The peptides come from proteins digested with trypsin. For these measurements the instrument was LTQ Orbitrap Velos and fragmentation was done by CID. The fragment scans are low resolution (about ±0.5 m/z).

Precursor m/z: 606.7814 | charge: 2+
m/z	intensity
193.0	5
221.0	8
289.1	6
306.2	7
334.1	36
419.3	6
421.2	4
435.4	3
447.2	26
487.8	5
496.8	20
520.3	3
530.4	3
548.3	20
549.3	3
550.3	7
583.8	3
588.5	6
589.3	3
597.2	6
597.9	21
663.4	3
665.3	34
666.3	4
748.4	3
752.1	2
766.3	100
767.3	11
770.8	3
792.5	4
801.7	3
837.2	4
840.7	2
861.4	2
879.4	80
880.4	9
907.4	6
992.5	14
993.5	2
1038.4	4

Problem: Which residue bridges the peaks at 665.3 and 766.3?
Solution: The distance between the peaks is 101.0, which fits the residue mass of threonine (T), 101.0.

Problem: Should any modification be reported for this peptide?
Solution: No, none.

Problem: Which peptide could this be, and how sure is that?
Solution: GYIITDEDMR, 99%

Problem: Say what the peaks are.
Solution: 421.2 = y3; 550.3 = y4; 665.3 = y5; 766.3 = y6; 879.4 = y7; 992.5 = y8; 496.8 = y8++; 221.0 = b2; 334.1 = b3; 447.2 = b4; 548.3 = b5; 663.4 = b6; 792.5 = b7; 907.4 = b8; 1038.4 = b9; 289.1 = y2-NH3; 748.4 = y6-H2O; 861.4 = y7-H2O; 487.8 = y8-H2O++; 530.4 = b5-H2O; 193.0 = a2; 419.3 = a4; 520.3 = a5; 597.9 = prec-H2O++; 549.3 = b5 isotope; 666.3 = y5 isotope; 767.3 = y6 isotope; 880.4 = y7 isotope; 993.5 = y8 isotope

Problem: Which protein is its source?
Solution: Thioredoxin reductase (trxB3, Q185M7), residues 262 to 271.

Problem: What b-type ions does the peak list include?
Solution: b2, b3, b4, b5, b6, b7, b8 and b9.

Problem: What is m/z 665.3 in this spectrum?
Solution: The signal at m/z 665.3 corresponds to y5, namely the last 5 residues (DEDMR), charge 1+.